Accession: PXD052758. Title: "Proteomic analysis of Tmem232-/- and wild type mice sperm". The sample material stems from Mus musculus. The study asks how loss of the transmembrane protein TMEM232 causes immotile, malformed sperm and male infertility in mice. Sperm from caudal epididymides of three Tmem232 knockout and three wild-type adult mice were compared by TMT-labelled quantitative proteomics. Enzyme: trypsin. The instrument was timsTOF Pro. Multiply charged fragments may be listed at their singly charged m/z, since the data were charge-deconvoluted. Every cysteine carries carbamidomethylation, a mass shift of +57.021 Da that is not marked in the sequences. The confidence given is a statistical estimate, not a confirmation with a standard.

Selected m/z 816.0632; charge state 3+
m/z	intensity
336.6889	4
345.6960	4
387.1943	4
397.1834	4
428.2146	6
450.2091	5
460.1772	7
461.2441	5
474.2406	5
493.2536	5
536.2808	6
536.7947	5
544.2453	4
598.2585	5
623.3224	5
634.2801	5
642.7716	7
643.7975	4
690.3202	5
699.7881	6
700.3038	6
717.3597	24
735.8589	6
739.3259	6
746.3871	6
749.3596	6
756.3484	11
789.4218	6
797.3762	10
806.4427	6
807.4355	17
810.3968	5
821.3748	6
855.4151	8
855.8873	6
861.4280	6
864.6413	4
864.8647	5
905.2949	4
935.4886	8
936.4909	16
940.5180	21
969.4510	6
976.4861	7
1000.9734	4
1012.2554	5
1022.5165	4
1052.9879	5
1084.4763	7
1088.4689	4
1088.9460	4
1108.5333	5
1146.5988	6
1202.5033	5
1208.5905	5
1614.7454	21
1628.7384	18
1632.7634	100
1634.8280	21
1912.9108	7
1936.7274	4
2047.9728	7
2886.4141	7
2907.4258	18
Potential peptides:
1. EVLGHSIAQLNAEN(deam)DHPFYYK	95%
Modifications: deamidation on N14; Elemental formula: C111H160N28O35; Precursor mass error: +3.1 ppm; Share of listed intensity explained: 24%; Bonds covered: 12 of 20; Source protein: Kininogen-1 (Kng1, O08677); Position in protein: 279-299; Organism: Mus musculus; Neutral mass: 2445.168 Da; Residues whose order the peaks leave open: E1-L3, A12-E13, D15-H16, P17-K21
Peaks accounted for: 717.3597 [y5]; 969.4510 [y7]; 1084.4763 [y8]; 642.7716 [y10(2+)]; 699.7881 [y11(2+)]; 756.3484 [y12(2+)]; 855.8873 [y14(2+)]; 2047.9728 [y17]; 1052.9879 [y18(2+)]; 536.2808 [b5]; 623.3224 [b6]; 807.4355 [b8]; 935.4886 [b9]; 598.2585 [y9-H2O(2+)]; 789.4218 [b8-H2O]; 810.3968 [prec-NH3(3+)]; 428.2146 [LNAE internal]